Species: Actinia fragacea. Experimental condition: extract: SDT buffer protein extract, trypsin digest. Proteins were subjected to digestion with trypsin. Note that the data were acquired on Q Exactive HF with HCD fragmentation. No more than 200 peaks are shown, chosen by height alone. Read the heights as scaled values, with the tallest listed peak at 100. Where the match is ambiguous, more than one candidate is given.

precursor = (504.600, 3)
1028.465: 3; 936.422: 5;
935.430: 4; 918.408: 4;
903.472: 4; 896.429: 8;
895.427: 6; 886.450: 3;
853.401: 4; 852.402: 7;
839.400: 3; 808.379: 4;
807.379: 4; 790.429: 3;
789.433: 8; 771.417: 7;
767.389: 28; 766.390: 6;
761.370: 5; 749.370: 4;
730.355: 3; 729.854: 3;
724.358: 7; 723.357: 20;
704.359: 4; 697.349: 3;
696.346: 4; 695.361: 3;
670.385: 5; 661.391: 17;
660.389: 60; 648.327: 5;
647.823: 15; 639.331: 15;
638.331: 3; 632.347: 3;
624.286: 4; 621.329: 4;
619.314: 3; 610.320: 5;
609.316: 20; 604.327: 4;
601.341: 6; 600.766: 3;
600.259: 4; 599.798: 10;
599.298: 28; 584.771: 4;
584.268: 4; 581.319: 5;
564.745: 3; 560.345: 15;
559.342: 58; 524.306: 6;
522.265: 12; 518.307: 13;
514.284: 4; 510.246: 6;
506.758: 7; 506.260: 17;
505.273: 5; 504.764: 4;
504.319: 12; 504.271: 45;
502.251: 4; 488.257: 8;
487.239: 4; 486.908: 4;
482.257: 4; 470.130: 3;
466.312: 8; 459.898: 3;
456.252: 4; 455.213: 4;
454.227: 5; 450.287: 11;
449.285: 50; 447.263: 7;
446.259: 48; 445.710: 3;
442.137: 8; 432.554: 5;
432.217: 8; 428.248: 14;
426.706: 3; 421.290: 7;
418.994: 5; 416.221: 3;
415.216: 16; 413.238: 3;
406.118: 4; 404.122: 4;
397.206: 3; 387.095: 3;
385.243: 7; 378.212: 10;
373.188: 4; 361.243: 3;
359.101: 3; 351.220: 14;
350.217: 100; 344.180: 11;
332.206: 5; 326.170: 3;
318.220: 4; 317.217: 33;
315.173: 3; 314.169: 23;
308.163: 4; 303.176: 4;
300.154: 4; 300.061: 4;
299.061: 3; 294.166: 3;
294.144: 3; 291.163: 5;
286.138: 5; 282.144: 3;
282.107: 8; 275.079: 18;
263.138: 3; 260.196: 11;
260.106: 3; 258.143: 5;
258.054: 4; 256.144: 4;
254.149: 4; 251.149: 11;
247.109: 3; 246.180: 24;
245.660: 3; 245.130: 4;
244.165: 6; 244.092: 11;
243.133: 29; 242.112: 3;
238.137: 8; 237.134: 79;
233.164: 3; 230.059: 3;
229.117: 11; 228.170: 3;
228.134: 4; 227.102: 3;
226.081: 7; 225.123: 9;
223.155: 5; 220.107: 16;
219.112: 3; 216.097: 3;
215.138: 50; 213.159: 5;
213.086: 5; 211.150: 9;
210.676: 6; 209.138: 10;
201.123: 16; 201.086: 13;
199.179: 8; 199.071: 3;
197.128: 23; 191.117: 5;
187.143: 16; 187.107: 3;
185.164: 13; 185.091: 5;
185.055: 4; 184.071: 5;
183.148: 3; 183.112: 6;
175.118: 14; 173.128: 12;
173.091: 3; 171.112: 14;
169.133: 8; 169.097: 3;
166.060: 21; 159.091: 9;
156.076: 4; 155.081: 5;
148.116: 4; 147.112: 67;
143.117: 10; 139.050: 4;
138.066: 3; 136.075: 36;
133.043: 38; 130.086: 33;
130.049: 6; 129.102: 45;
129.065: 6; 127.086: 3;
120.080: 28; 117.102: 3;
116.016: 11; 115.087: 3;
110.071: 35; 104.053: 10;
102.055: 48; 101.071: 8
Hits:
  VHLVC[+57.0215]NETLEAVK | high
Molecular formula: C65H110N18O21S
Explained intensity: 60%
Cleavages seen: 11 of 12
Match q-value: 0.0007
Protein: Histone-binding protein N1/N2-like isoform X1 (LOC116293519, A0A6P8HW04)
Peaks accounted for:
b3	350.217
b2	237.134
y1	147.112
y6	660.389
y5	559.342
TL internal	215.138
b4	449.285
imm(E)	102.055
y4	446.259
y1-H2O	129.102
imm(C(cam))	133.043
imm(H)	110.071
y1-NH3	130.086
y3	317.217
LE internal	243.133
y2	246.180
TL-H2O internal	197.128
LEA internal	314.169
b6	723.357
b5	609.316
C[+57.0215]N internal	275.079
y6 iso1	661.391
TL-CO internal	187.143
TLEA internal	415.216
y5 iso1	560.345
b3 iso1	351.220
y4-H2O	428.248
AV internal	171.112
LV-CO internal	185.164
EA internal	201.086
HL internal	251.149
NE internal	244.092
ETL internal	344.180
b4 iso1	450.287
a2	209.138
AV-CO internal	143.117
LE-H2O internal	225.123
b2 iso1	238.137
y7	789.433
y4 iso1	447.263
b7	852.402
NE-H2O internal	226.081
y7-H2O	771.417
b6 iso1	724.358
a4	421.290
HLVC[+57.0215] internal	510.246
LV internal	213.159
a5	581.319
b5 iso1	610.320
b3-H2O	332.206
b8-NH3	936.422
HL-CO internal	223.155
y1 iso1	148.116
C[+57.0215]NE internal	404.122
EAV internal	300.154
y8	903.472
b7 iso1	853.401
b8-H2O	935.430
LVC[+57.0215] internal	373.188
y3 iso1	318.220
y7 iso1	790.429
b7(2+)	426.706
EAV-H2O internal	282.144
TLEA internal iso1	416.221
NE-CO internal	216.097
y11(2+)	638.331
VC[+57.0215] internal	260.106
a6	695.361
LEA internal iso1	315.173
y2-H2O	228.170
ETL-H2O internal	326.170
EA-CO internal	173.091
y8-NH3	886.450
LEAV internal	413.238